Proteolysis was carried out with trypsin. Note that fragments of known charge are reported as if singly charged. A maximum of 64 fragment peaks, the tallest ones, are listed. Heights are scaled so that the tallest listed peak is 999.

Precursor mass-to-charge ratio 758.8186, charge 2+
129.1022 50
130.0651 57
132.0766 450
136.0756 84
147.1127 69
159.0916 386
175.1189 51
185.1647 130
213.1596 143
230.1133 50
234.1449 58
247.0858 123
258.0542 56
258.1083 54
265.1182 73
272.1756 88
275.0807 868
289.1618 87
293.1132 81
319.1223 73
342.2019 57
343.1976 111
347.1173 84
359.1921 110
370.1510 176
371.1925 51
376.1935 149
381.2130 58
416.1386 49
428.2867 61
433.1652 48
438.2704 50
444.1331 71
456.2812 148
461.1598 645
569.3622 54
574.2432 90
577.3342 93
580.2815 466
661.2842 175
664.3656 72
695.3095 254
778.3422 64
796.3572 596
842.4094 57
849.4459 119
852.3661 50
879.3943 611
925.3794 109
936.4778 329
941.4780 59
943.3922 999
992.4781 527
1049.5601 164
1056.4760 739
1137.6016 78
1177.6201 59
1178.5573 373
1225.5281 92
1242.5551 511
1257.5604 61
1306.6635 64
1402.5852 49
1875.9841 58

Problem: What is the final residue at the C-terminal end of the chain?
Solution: It is arginine (R).

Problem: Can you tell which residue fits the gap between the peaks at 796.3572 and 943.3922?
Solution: Between the peaks lies a gap of 147.0350, matching methionine (M) with oxidation, for which the residue mass is 147.0354.

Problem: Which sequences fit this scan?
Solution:
1) NC(+57.02)WIM(+15.99)TDGFSGGR (firm)

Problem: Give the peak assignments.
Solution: imm. W = 159.09, y1 = 175.12, a2 = 247.09, b2-NH3 = 258.05, b2 = 275.08, y3 = 289.16, internal-C(+57.02)W-CO = 319.12, internal-C(+57.02)W = 347.12, y4 = 376.19, a3 = 433.17, b3-NH3 = 444.13, b3 = 461.16, b4 = 574.24, y6 = 580.28, y7 = 695.31, y8-H2O = 778.34, y8 = 796.36, y9-CH4SO = 879.39, y9-H2O = 925.38, y9 = 943.39, y10-CH4SO = 992.48, y10 = 1056.48, y11-CH4SO = 1178.56, y11-NH3 = 1225.53, y11 = 1242.56, y12 = 1402.59